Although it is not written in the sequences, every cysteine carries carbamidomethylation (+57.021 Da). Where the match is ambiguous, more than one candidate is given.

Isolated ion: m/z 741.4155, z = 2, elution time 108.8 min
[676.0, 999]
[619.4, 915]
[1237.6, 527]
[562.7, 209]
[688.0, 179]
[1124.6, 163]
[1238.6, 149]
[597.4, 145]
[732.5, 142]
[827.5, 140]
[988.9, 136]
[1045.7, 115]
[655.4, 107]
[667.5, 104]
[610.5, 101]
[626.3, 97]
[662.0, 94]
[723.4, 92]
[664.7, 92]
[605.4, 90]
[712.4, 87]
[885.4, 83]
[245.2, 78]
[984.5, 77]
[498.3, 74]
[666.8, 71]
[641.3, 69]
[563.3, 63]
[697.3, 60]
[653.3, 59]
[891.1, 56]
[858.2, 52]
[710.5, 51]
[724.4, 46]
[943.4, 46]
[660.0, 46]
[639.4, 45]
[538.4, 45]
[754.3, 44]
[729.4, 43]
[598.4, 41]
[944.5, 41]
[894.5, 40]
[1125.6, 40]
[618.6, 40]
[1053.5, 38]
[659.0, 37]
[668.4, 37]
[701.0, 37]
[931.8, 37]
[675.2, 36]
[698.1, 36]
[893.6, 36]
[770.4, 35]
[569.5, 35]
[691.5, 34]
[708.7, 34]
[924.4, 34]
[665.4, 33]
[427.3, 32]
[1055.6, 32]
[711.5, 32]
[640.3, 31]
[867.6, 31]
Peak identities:
mz,ion
245.2,y2
427.3,b4
498.3,b5
562.7,b11^2+
597.4,b6
598.4,b6 M+1
619.4,b12^2+
655.4,y6
676.0,b13^2+
712.4,b7
732.5,precursor-H2O^2+
770.4,y7
827.5,b8
885.4,y8
924.4,b9
984.5,y9
1053.5,b10
1055.6,y10
1124.6,b11
1125.6,b11 M+1
1237.6,b12
1238.6,b12 M+1
Ranking:
1) NAKLAVDDPEAILL, 0.99
PTMs: none
Chemical formula: C66H112N16O22
Precursor error: +1.8 ppm
Bonds covered: 10 of 13
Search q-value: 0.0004
Protein: FRAS1-related extracellular matrix protein 2 (FREM2, Q5SZK8)
Protein's organism: Homo sapiens
Precursor neutral mass: 1480.816 Da

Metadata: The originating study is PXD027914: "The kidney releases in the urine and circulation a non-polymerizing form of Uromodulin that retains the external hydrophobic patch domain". The origin of the sample is Homo sapiens. Sample conditions: method: Orbitrap Fusion Lumos, chymotrypsin digest, CID. Digestion of the proteins employed chymotrypsin. Ion dissociation was performed by CID. The fragment scans are low resolution (about ±0.5 m/z).